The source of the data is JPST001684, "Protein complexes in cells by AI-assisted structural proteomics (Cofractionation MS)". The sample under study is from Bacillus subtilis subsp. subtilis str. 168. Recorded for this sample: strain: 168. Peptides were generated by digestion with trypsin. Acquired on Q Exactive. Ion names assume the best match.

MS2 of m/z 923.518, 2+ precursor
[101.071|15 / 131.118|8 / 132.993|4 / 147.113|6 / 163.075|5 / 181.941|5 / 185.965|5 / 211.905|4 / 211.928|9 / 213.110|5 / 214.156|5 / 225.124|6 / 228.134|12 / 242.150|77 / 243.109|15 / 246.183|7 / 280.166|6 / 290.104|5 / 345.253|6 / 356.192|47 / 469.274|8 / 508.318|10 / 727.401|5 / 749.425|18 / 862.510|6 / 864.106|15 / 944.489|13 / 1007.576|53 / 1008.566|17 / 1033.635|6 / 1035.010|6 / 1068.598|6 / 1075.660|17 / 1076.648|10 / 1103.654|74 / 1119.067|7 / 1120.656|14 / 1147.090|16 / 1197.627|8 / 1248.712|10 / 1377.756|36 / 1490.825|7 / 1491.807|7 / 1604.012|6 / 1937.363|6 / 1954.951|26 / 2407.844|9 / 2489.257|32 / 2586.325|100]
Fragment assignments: y1 147.113; y2 246.183; y3 345.253; y4 508.318; y9 1007.576; y10 1120.656; y11 1248.712; y12 1377.756; y13 1490.825; b2 228.134; b3 356.192; b4 469.274; y10-NH3 1103.654; imm(Q) 101.071
Proposed peptide: INQIEQLGTEVLYVVK, 0.99
Modified residues: none
Calculated mass: 1845.0248 Da
Share of listed intensity explained: 38%
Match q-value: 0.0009